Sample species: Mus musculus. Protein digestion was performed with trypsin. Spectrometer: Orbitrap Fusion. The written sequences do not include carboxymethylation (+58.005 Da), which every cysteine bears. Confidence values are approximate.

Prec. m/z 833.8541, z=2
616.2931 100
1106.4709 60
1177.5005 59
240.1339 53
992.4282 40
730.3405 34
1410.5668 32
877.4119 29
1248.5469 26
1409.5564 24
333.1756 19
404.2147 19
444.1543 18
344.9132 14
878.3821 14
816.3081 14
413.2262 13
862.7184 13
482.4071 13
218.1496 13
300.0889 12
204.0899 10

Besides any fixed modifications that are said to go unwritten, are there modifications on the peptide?
No.

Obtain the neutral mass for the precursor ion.
1665.694 Da, calculated as (m/z − 1.00728) × 2.

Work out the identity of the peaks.
218.1496: y2+, 240.1339: b3-H2O+, 333.1756: y3+, 404.2147: y4+, 616.2931: y6+, 730.3405: y7+, 877.4119: y8+, 992.4282: y9+, 1106.4709: y10+, 1177.5005: y11+, 1248.5469: y12+, 1409.5564: y13+, 1410.5668: y13+ 13C

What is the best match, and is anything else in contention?
GTVCAANDFNPDADAK
Conf.: 0.99

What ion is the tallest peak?
The peak at m/z 616.2931 belongs to y6+, i.e. the last 6 residues (PDADAK), charge 1+.

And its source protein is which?
Annexin A6 (Anxa6, P14824), residues 355 to 370; number of other genes with the same peptide: 1.

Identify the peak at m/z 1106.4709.
m/z 1106.4709 is identified as y10+, representing the last 10 residues (NDFNPDADAK), charge 1+.

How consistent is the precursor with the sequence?
Calculation gives m/z 833.8543, hence an error of -0.3 ppm.